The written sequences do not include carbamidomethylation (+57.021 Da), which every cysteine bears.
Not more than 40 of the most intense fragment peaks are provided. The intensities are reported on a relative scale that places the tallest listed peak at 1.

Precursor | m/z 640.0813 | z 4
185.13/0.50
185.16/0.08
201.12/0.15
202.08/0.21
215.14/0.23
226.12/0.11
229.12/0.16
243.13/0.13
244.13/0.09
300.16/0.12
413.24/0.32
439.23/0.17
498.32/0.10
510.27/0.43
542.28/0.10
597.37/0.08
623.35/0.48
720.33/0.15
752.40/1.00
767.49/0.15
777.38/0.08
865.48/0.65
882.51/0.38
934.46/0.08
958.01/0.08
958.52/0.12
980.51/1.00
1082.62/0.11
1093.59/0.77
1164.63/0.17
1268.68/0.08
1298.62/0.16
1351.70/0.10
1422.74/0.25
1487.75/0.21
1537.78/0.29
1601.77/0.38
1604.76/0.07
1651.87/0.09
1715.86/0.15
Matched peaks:
597.37 y5
767.49 y7
882.51 y8
1082.62 y10
958.01 y17^2
865.48 y8-NH3
244.13 a3
Possible peptides:
* N[Deamidated]GVEIEPSDKYEITVDGLVHTLK, 0.50

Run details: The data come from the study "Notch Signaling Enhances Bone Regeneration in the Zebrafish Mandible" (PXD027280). The specimen is from Danio rerio. Experimental condition: material: regenerating mandible tissue. Digestion of the proteins employed trypsin. The measurements were made on Q Exactive HF. Note that fragments of known charge are reported as if singly charged.